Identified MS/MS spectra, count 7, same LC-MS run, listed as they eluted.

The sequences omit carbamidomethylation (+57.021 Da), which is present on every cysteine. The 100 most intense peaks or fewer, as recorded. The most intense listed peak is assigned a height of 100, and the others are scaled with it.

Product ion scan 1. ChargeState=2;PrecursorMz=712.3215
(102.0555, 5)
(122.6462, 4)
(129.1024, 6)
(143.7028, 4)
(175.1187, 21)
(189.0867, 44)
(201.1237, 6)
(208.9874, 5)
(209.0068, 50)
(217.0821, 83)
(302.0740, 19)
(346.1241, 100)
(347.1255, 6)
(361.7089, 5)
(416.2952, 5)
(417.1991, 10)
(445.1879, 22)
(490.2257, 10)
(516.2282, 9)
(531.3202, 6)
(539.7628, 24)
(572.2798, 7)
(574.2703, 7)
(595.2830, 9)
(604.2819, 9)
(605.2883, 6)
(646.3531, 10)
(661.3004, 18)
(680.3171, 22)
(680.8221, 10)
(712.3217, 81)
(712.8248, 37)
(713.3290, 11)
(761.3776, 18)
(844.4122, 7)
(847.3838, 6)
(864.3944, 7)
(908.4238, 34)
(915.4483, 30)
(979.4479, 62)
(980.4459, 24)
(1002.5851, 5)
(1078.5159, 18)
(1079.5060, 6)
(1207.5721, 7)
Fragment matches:
ion	m/z
y1	175.1187
y3	416.2952
y4	531.3202
y5	646.3531
y6	761.3776
y7	908.4238
y8	979.4479
y8²⁺	490.2257
y9	1078.5159
y9²⁺	539.7628
y10	1207.5721
y10²⁺	604.2819
b2	217.0821
b3	346.1241
b4	445.1879
b5	516.2282
y7-CH4SO	844.4122
y8-CH4SO	915.4483
y10-CH4SO²⁺	572.2798
y10-H2O²⁺	595.2830
a2	189.0867
a4	417.1991
precursor-CH4SO²⁺	680.3171
precursor²⁺	712.3217
Imm-E	102.0555
b3 M+1	347.1255
precursor-CH4SO²⁺ M+1	680.8221
precursor²⁺ M+1	712.8248
precursor²⁺ M+2	713.3290
y8 M+1	980.4459
Proposed peptides: {"SEEVAM[+15.9949]DDDLKR": "very high"}
Monoisotopic mass: 1422.6297 Da; Precursor error: -0.9 ppm; Matched intensity: 83%; Stretches of unproven order: S1-E2, L10-K11

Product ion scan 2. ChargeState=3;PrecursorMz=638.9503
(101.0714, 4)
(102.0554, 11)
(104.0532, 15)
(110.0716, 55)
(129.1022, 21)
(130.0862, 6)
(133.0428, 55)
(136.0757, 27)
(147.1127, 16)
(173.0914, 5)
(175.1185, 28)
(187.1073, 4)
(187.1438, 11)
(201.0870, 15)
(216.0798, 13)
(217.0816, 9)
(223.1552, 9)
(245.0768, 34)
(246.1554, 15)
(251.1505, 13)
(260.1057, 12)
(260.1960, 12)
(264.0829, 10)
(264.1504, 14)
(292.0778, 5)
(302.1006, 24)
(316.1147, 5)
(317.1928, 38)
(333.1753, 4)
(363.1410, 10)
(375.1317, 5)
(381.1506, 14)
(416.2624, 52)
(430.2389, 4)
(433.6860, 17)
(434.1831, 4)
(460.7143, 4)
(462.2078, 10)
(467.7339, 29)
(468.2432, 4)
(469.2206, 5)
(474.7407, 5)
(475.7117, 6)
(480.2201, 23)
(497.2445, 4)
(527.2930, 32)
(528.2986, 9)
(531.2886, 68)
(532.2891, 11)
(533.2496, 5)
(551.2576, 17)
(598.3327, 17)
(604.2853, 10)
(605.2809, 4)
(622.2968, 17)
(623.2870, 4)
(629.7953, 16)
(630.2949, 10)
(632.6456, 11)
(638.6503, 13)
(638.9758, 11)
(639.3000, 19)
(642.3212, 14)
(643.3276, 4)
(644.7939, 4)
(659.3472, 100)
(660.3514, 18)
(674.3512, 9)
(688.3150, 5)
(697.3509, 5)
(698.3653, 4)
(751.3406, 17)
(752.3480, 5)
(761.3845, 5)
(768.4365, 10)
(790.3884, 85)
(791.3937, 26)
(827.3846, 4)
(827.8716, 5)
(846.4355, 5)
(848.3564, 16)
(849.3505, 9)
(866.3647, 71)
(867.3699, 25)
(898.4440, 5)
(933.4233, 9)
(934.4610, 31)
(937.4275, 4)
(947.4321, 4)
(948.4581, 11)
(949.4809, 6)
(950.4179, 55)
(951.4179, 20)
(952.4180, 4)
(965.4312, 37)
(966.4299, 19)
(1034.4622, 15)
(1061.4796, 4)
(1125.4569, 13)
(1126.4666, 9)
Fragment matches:
ion	m/z
y1	175.1185
y2	246.1554
y3	317.1928
y4	416.2624
y5	531.2886
y6	659.3472
y7	790.3884
y8	950.4179
y8²⁺	475.7117
b3	381.1506
b4	480.2201
b5	551.2576
b6	622.2968
b7	751.3406
b8	866.3647
b8²⁺	433.6860
b9	965.4312
b10	1125.4569
y6-NH3	642.3212
y15-H2O²⁺	827.3846
y15-NH3²⁺	827.8716
b3-H2O	363.1410
b4-H2O	462.2078
b5-H2O	533.2496
b6-H2O	604.2853
b8-H2O	848.3564
a1	102.0554
int AE-CO	173.0914
int AE	201.0870
int ED-CO	217.0816
int ED	245.0768
int VC	260.1057
int CM-CO	264.0829
int CM	292.0778
int AED	316.1147
int DVC	375.1317
Imm-Q	101.0714
Imm-M	104.0532
Imm-H	110.0716
Imm-C(cam)	133.0428
y5 M+1	532.2891
y6-NH3 M+1	643.3276
y6 M+1	660.3514
b7 M+1	752.3480
y7 M+1	791.3937
b8 M+1	867.3699
y8 M+1	951.4179
y8 M+2	952.4180
b9 M+1	966.4299
b10 M+1	1126.4666
Proposed peptides: {"ENHVAAEDVCMQDVAAR": "very high"}
Monoisotopic mass: 1913.8360 Da; Precursor error: -3.6 ppm; Matched intensity: 68%; Stretches of unproven order: E1-H3
Probable co-eluting peptide: HGSYDKLDDDGLAPPGTR (3+), giving y4 430.2389, y5 527.2930, y6 598.3327, y8 768.4365

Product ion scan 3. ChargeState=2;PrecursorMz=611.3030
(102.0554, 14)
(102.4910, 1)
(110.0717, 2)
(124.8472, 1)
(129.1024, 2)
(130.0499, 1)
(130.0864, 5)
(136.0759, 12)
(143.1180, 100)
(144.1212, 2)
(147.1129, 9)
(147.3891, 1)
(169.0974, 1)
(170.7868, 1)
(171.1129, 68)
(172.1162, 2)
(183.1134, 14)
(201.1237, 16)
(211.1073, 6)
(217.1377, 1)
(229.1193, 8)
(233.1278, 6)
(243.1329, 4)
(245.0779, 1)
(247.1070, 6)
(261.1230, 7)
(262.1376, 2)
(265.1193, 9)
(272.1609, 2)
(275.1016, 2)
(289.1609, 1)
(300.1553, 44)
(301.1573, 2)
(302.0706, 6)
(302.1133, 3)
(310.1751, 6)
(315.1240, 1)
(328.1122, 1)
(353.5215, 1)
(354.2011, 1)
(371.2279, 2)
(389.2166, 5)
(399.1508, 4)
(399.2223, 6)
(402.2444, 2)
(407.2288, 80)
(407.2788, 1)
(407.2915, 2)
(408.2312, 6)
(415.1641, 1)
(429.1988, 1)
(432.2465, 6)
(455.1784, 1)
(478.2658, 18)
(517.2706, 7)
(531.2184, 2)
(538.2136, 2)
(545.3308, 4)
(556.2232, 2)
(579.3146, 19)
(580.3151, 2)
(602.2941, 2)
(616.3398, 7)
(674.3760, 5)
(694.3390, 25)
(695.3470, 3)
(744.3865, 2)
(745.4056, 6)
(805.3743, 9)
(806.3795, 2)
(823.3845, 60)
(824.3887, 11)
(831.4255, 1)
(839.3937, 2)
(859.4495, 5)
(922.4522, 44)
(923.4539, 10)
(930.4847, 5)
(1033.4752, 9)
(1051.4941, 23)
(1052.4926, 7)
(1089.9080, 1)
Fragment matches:
ion	m/z
y1	147.1129
y2	310.1751
y3	407.2288
y4	478.2658
y5	579.3146
y6	694.3390
y7	823.3845
y8	922.4522
y9	1051.4941
b2	171.1129
b3	300.1553
b4	399.2223
y1-H2O	129.1024
y1-NH3	130.0864
y3-H2O	389.2166
y7-H2O	805.3743
y9-H2O	1033.4752
a2	143.1180
a3	272.1609
a4	371.2279
precursor-H2O²⁺	602.2941
int AP	169.0974
int EV-CO	201.1237
int EV-H2O	211.1073
int EV	229.1193
int PY-CO	233.1278
int LE	243.1329
int ED	245.0779
int PY	261.1230
Imm-E	102.0554
Imm-Y	136.0759
a2 M+1	144.1212
b2 M+1	172.1162
b3 M+1	301.1573
y3 M+1	408.2312
y5 M+1	580.3151
y6 M+1	695.3470
y7-H2O M+1	806.3795
y7 M+1	824.3887
y8 M+1	923.4539
y9 M+1	1052.4926
Proposed peptides: {"GLEVEDTAPYK": "very high"}
Monoisotopic mass: 1220.5925 Da; Precursor error: -0.8 ppm; Matched intensity: 84%; Stretches of unproven order: G1-L2

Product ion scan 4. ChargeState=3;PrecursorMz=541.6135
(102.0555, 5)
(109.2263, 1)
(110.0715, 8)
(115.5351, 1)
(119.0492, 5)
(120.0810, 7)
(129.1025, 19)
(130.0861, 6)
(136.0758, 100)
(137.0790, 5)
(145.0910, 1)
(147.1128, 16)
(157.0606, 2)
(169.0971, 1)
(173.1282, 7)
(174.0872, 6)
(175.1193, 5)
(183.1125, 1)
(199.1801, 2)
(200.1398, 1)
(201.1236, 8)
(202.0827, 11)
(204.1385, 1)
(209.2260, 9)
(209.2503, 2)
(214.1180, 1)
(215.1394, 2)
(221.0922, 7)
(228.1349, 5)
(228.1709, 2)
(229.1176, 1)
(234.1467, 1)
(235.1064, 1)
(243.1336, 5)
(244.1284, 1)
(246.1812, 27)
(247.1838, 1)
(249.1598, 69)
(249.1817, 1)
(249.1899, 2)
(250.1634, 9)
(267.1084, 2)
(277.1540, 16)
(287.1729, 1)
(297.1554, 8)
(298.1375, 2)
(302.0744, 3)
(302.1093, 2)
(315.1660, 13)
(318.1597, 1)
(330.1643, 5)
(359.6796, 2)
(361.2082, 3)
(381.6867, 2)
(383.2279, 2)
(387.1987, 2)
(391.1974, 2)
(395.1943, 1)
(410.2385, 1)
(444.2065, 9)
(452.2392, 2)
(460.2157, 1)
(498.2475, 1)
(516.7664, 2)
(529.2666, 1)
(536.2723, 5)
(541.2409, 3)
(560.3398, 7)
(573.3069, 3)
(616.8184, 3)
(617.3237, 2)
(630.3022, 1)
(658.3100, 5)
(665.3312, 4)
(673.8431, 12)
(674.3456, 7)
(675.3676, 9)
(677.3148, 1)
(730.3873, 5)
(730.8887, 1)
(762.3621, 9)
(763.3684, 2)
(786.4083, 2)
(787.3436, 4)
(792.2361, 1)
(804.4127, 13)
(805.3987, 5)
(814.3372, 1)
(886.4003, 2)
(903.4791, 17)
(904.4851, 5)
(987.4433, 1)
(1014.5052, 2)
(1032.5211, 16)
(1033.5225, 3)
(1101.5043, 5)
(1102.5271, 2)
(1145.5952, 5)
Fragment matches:
ion	m/z
y1	147.1128
y2	246.1812
y3	361.2082
y5	560.3398
y6	675.3676
y7	804.4127
y8	903.4791
y8²⁺	452.2392
y9	1032.5211
y9²⁺	516.7664
y10	1145.5952
y10²⁺	573.3069
y11²⁺	616.8184
y12²⁺	673.8431
y13²⁺	730.3873
b2	277.1540
b3	391.1974
y1-H2O	129.1025
y1-NH3	130.0861
y2-H2O	228.1709
y9-H2O	1014.5052
y12-NH3²⁺	665.3312
b4-H2O	460.2157
a2	249.1598
int SL-CO	173.1282
int NS-CO	174.0872
int SL-H2O	183.1125
int AK	200.1398
int SL	201.1236
int NS	202.0827
int LE-CO	215.1394
int LN	228.1349
int EV	229.1176
int LE	243.1336
int KD	244.1284
int LNS-H2O	297.1554
int LNS	315.1660
int SLE	330.1643
int NSLE	444.2065
Imm-E	102.0555
Imm-Y	136.0758
Imm-Y M+1	137.0790
y2 M+1	247.1838
a2 M+1	250.1634
y11²⁺ M+1	617.3237
y12²⁺ M+1	674.3456
y13²⁺ M+1	730.8887
y8 M+1	904.4851
y9 M+1	1033.5225
Proposed peptides: {"YLNSLEVEDAKDVK": "very high"}
Monoisotopic mass: 1621.8199 Da; Precursor error: -0.8 ppm; Matched intensity: 78%; Stretches of unproven order: A10-K11

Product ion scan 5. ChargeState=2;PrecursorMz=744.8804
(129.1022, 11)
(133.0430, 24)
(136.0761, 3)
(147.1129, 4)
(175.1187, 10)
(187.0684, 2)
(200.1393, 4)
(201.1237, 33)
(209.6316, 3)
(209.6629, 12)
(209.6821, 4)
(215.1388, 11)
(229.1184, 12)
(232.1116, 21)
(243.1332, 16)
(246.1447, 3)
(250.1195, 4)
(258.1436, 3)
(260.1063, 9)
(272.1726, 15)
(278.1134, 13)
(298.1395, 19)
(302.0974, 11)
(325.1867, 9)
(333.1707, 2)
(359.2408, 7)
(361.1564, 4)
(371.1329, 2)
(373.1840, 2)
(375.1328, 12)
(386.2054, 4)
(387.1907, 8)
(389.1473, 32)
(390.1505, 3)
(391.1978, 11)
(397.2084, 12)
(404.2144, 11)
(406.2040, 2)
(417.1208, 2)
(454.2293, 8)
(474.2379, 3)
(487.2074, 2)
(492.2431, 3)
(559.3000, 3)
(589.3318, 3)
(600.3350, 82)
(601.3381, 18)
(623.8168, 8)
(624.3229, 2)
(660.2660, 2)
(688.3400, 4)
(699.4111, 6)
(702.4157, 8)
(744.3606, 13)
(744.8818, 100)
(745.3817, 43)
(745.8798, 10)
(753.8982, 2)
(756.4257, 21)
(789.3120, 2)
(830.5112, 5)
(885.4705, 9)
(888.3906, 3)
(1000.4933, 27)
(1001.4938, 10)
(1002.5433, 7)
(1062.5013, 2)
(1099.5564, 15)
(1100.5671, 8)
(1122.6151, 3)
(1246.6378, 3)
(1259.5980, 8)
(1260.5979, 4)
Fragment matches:
ion	m/z
y1	175.1187
y3	359.2408
y5	589.3318
y6	702.4157
y7	830.5112
y9	1002.5433
y10²⁺	559.3000
y11	1246.6378
y11²⁺	623.8168
y12²⁺	688.3400
b2	243.1332
b4	487.2074
y10-H2O	1099.5564
b9-H2O²⁺	492.2431
a2	215.1388
precursor²⁺	744.8818
y11²⁺ M+1	624.3229
precursor²⁺ M+1	745.3817
precursor²⁺ M+2	745.8798
y10-H2O M+1	1100.5671
Proposed peptides: {"LEEDGDKLTEALR": "very high"}
Monoisotopic mass: 1487.7468 Da; Precursor error: -0.3 ppm; Matched intensity: 33%; Stretches of unproven order: G5-D6, T9-E10, A11-L12
Probable co-eluting peptide: DICVDEGVPVQEK (2+), giving y1 147.1129, b2 229.1184, b3 389.1473, y3 404.2144, y5 600.3350, y7 756.4257, b7 789.3120, y8 885.4705, y9 1000.4933, y11 1259.5980

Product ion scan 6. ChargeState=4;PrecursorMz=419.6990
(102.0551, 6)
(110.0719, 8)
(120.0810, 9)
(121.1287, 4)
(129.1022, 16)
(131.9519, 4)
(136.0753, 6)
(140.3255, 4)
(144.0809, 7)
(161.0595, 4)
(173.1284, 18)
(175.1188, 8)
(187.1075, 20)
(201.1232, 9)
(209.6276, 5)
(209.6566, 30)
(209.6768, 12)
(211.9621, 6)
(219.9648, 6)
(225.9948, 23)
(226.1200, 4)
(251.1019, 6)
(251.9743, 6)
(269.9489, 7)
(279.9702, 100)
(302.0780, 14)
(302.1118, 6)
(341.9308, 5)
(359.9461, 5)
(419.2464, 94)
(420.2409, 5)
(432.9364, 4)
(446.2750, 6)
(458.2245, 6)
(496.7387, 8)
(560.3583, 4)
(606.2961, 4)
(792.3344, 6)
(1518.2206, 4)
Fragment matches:
ion	m/z
y1	175.1188
y6	792.3344
y8²⁺	496.7387
b4	458.2245
a2	187.1075
Imm-E	102.0551
Imm-H	110.0719
Imm-Y	136.0753
Proposed peptides: {"DVKDPESIADHMYR": "high"}
Monoisotopic mass: 1674.7672 Da; Precursor error: -0.2 ppm; Matched intensity: 14%; Stretches of unproven order: D1-D4, P5-E6, S7-I8, A9-Y13

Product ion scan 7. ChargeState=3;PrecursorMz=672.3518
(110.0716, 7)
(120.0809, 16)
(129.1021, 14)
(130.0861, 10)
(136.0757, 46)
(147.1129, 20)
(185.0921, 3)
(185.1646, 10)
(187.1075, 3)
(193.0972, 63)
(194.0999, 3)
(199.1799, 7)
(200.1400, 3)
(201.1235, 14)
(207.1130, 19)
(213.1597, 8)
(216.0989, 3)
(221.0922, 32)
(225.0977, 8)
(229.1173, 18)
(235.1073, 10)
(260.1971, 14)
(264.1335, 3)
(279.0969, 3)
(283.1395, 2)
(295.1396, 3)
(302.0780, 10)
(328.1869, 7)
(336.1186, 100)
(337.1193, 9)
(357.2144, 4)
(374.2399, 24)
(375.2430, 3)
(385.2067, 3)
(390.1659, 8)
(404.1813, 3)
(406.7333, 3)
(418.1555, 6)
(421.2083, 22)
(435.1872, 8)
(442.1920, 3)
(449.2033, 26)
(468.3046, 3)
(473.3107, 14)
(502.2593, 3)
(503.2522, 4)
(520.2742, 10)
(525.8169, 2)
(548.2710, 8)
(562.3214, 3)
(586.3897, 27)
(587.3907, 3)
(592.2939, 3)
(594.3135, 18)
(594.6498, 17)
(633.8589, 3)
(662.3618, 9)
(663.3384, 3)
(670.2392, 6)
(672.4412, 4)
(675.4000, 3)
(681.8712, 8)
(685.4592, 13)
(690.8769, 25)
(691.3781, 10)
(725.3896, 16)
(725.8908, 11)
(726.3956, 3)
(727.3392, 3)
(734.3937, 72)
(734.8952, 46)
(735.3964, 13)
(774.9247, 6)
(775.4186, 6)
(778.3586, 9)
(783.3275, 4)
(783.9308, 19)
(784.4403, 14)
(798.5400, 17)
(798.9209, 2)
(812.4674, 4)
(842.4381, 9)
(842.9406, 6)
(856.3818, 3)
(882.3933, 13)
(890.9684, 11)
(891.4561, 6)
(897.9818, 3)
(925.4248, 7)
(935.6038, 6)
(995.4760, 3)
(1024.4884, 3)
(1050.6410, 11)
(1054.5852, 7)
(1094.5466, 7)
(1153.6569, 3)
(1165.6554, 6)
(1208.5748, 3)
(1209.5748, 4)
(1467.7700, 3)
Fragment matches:
ion	m/z
y1	147.1129
y5	562.3214
y6	675.4000
y7	812.4674
y7²⁺	406.7333
y9	1054.5852
y10	1153.6569
y13²⁺	798.9209
y14²⁺	842.4381
y15²⁺	890.9684
y15³⁺	594.3135
b2	235.1073
b15²⁺	891.4561
y1-H2O	129.1021
y1-NH3	130.0861
a2	207.1130
Imm-H	110.0716
Imm-Y	136.0757
y15³⁺ M+1	594.6498
y14²⁺ M+1	842.9406
Proposed peptides: {"YAPSQEWVEIHLSQLSK": "high"}
Monoisotopic mass: 2014.0160 Da; Precursor error: +8.7 ppm; Matched intensity: 19%; Stretches of unproven order: Y1-A2, Q5-W7, E9-I10, S13-L15

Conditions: Taxonomy: Arabidopsis thaliana. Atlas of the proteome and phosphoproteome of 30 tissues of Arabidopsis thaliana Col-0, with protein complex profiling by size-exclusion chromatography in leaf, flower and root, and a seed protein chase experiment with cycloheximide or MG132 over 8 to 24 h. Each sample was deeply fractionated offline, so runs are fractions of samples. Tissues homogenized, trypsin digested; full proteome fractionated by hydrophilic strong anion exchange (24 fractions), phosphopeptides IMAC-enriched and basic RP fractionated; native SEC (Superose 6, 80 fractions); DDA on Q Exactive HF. Sample conditions: strain: Columbia-0; genotype: wild type. Protein digestion was performed with trypsin. Mass spectrometer: Q Exactive HF. Fragmentation method: HCD.